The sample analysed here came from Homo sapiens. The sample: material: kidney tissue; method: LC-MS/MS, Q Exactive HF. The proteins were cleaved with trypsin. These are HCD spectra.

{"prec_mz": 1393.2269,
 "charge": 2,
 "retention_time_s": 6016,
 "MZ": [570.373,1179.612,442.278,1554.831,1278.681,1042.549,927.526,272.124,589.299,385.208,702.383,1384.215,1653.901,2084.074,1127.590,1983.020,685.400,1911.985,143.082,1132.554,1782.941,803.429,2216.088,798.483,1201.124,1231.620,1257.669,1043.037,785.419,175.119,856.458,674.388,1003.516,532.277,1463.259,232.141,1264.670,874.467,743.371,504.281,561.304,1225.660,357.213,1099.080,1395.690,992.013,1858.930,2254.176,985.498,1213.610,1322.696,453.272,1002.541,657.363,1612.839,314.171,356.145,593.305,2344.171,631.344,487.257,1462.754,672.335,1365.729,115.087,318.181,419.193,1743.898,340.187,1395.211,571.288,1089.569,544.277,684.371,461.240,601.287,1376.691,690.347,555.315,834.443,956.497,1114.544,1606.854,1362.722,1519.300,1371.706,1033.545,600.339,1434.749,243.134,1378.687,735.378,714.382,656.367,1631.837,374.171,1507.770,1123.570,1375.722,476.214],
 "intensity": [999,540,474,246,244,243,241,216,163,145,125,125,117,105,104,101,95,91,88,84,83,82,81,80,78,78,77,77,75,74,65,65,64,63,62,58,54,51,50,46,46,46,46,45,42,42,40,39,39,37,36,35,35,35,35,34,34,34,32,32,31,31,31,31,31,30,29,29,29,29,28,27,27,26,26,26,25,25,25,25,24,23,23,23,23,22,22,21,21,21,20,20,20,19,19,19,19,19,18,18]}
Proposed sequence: AAELFGLTAEEVYLVHDELDKPLGR 0.99
Mods: none | Theoretical neutral mass: 2784.4334 Da | Precursor error: +2.1 ppm | Intensity explained: 83% | Species: Homo sapiens | Residues whose order the peaks leave open: Y13-L14, P22-L23
Fragment annotation: a2+ 115.087, b2+ 143.082, y1+ 175.119, y2+ 232.141, int EL 243.134, b3+ 272.124, int AEL 314.171, int LFG 318.181, a4+ 357.213, b4+ 385.208, y4+ 442.278, int AELF 461.240, a5+ 504.281, b5+ 532.277, a6+ 561.304, y5+ 570.373, b6-H2O+ 571.288, b6+ 589.299, a7+ 674.388, b7-H2O+ 684.371, y6+ 685.400, b7+ 702.383, b8-H2O+ 785.419, y7+ 798.483, b8+ 803.429, b9-H2O+ 856.458, b9+ 874.467, y8+ 927.526, y16++ 956.497, b10-H2O+ 985.498, y17++ 992.013, b10+ 1003.516, y9+ 1042.549, y19++ 1099.080, b11-H2O+ 1114.544, y20++ 1127.590, b11+ 1132.554, y10+ 1179.612, y21++ 1201.124, b12-H2O+ 1213.610, b12+ 1231.620, y22++ 1257.669, y11+ 1278.681, parent-H2O++ 1384.215, b14+ 1507.770, y13+ 1554.831, y14+ 1653.901, b16+ 1743.898, y15+ 1782.941, b17+ 1858.930, y16+ 1911.985, y17+ 1983.020, y18+ 2084.074, b20+ 2216.088, y20+ 2254.176, b21+ 2344.171